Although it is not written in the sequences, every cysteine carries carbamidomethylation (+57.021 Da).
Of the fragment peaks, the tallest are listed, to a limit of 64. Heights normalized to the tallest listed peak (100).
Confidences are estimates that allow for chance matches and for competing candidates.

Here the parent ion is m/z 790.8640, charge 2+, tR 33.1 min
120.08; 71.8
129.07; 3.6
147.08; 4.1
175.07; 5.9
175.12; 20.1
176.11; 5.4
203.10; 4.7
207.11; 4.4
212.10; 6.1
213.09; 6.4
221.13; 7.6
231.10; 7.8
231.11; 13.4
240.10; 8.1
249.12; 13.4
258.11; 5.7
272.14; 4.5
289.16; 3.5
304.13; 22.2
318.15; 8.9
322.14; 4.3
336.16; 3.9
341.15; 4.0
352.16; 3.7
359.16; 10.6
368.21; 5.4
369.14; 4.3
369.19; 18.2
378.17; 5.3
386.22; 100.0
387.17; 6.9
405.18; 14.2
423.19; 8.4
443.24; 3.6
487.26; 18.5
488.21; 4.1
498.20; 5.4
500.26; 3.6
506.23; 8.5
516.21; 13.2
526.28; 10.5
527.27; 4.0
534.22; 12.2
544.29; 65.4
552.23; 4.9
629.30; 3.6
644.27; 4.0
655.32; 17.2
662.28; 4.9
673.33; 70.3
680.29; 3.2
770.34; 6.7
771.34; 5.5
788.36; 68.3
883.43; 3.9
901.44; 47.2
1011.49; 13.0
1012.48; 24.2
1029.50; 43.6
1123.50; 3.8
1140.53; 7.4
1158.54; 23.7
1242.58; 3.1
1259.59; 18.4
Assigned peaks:
y(3) 386.22
immonium F 120.08
y(6) 673.33
y(7) 788.36
y(5) 544.29
y(8) 901.44
y(9) 1029.50
y(9)-NH3 1012.48
y(10) 1158.54
b(3)-H2O 304.13
y(1) 175.12
y(4) 487.26
y(11) 1259.59
y(3)-NH3 369.19
y(6)-H2O 655.32
b(4)-H2O 405.18
int. FT 249.12
int. FT-H2O 231.11
y(9)-H2O 1011.49
b(5)-H2O 534.22
int. TEQ 359.16
y(5)-H2O 526.28
int. SFT-H2O 318.15
b(4) 423.19
int. EQ-H2O 240.10
int. TE 231.10
int. FT-CO 221.13
y(10)-H2O 1140.53
y(7)-H2O 770.34
int. TE-H2O 213.09
int. PN 212.10
b(2) 175.07
int. EQ 258.11
y(7)-NH3 771.34
y(3)-H2O 368.21
int. FTE 378.17
b(6)-H2O 662.28
b(5) 552.23
int. TE-CO 203.10
y(2)-NH3 272.14
b(3) 322.14
a(2) 147.08
int. TEQ-H2O 341.15
int. SFT 336.16
y(8)-H2O 883.43
y(2) 289.16
b(6) 680.29
Top candidate: SSFTEQLDEGTPNR
P(correct): 99%
Alternatives: none
PTMs: none
Bond coverage: 12 of 13
From protein: Golgin subfamily A member 4 (GOLGA4, Q13439)
Protein's organism: Homo sapiens
Order not fixed by the main ion series: none

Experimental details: The sample derives from Homo sapiens. Fragment ions were generated by HCD.